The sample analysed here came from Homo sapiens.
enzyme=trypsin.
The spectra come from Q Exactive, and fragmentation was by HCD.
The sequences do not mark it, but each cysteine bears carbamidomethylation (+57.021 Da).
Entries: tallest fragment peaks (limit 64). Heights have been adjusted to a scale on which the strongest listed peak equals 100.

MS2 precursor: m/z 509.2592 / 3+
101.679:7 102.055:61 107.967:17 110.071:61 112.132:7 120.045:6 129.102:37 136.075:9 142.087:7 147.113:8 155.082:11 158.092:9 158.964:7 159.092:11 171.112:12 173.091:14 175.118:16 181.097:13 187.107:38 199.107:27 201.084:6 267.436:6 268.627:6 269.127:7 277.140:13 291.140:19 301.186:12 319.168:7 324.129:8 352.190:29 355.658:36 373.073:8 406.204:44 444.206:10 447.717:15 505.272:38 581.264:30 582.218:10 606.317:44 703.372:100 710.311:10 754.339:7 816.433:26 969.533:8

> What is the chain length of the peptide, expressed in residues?
The peptide is 14 residues long.

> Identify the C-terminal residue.
Arginine (R).

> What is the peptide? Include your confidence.
KEADHEIPTVSGSR
Conf.: 99%

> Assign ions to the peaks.
102.055 [imm. E], 110.071 [imm. H], 158.092 [y1-NH3], 171.112 [internal PT-CO], 173.091 [internal EA-CO], 175.118 [y1], 181.097 [internal PT-H2O], 187.107 [internal VS], 199.107 [internal PT], 201.084 [internal EA], 291.140 [b5(2+)], 301.186 [a3], 319.168 [y3], 324.129 [internal ADH], 352.190 [y7(2+)], 355.658 [b6(2+)], 406.204 [y4], 444.206 [b4], 505.272 [y5], 581.264 [b5], 606.317 [y6], 703.372 [y7], 710.311 [b6]

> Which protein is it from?
Sodium- and chloride-dependent neutral and basic amino acid transporter B(0+) (SLC6A14, Q9UN76), residues 626 to 639.

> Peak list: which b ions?
b4, b5 and b6.

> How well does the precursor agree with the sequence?
The theoretical m/z is 509.2584, which gives an error of +1.7 ppm.